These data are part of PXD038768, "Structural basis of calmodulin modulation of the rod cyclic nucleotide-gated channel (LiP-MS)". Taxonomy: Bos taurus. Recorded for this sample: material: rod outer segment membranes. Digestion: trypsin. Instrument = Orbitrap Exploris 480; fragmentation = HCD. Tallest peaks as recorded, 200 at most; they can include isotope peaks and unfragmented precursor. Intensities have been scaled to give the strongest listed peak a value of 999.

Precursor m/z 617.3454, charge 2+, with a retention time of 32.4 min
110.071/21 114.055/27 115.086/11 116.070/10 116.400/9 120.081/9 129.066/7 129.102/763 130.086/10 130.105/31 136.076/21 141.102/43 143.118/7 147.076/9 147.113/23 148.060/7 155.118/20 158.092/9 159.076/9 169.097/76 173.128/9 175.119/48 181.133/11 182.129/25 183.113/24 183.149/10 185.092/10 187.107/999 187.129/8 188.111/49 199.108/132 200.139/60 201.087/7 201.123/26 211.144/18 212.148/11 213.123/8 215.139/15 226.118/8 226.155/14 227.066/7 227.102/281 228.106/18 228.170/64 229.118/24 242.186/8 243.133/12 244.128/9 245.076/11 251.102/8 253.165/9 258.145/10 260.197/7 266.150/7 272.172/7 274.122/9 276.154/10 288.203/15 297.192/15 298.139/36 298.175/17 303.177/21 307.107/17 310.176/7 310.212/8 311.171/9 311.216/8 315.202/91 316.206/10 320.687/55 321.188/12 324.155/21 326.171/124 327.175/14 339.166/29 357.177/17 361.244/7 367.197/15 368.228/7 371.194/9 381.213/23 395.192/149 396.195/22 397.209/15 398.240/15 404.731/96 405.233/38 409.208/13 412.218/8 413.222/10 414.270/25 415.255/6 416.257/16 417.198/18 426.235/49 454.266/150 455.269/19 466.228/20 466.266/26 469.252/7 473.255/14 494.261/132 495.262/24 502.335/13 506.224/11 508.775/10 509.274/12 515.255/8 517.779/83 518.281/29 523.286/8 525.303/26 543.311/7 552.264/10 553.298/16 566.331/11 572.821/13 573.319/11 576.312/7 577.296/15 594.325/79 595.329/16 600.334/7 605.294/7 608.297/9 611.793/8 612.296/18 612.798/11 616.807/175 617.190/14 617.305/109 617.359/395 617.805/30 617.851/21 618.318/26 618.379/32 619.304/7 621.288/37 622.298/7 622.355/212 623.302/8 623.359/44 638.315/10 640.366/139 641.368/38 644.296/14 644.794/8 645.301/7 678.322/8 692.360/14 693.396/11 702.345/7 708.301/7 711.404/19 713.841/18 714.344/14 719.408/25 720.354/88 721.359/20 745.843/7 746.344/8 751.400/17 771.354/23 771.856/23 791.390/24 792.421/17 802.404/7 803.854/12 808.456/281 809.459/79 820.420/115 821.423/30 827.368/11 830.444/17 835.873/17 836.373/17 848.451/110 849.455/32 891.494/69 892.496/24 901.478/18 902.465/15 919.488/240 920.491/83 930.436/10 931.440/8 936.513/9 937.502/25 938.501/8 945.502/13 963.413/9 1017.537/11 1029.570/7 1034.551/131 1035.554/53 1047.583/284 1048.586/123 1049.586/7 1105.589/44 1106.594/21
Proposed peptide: KAPEPAPEVKPA
Confidence: 99%
Elemental formula: C56H92N14O17
Share of listed intensity explained: 63%
Bond coverage: 11 of 11
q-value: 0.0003
Termini: one end was not made by the enzyme
Order taken from the database: none
Explained peaks:
169.097  y2-H2O
182.129  b2-H2O
183.113  b2-NH3
187.107  y2
188.111  y2 M+1
199.108  internal PE-CO
200.139  b2
201.123  internal EV-CO
226.155  internal KP
227.102  internal PE
228.106  internal PE M+1
228.170  internal VK
229.118  internal EV
266.150  internal PAP
297.192  b3
298.139  internal APE
298.175  y3-NH3
315.202  y3
316.206  y3 M+1
320.687  y6^2+
321.188  y6^2+ M+1
324.155  internal PEP
326.171  internal PEV
327.175  internal PEV M+1
395.192  internal APEP
396.195  internal APEP M+1
397.209  internal APEV
398.240  a4
404.731  y8^2+
405.233  y8^2+ M+1
409.208  b4-NH3
414.270  y4
426.235  b4
454.266  internal PEVK
455.269  internal PEVK M+1
469.252  y9^2+
494.261  internal PAPEV
495.262  internal PAPEV M+1
508.775  y10-H2O^2+
517.779  y10^2+
518.281  y10^2+ M+1
523.286  b5
525.303  y5-H2O
543.311  y5
553.298  y11^2+
566.331  a6
572.821  b11^2+
573.319  b11^2+ M+1
576.312  b6-H2O
577.296  b6-NH3
594.325  b6
595.329  b6 M+1
621.288  internal PEPAPE
622.355  y6-H2O
623.359  y6-H2O M+1
640.366  y6
641.368  y6 M+1
693.396  y7-H2O
711.404  y7
792.421  a8
802.404  b8-H2O
808.456  y8
809.459  y8 M+1
820.420  b8
821.423  b8 M+1
891.494  a9
892.496  a9 M+1
901.478  b9-H2O
902.465  b9-NH3
919.488  b9
920.491  b9 M+1
937.502  y9
938.501  y9 M+1
1029.570  b10-H2O
1034.551  y10
1035.554  y10 M+1
1047.583  b10
1048.586  b10 M+1
1049.586  b10 M+2
1105.589  y11
1106.594  y11 M+1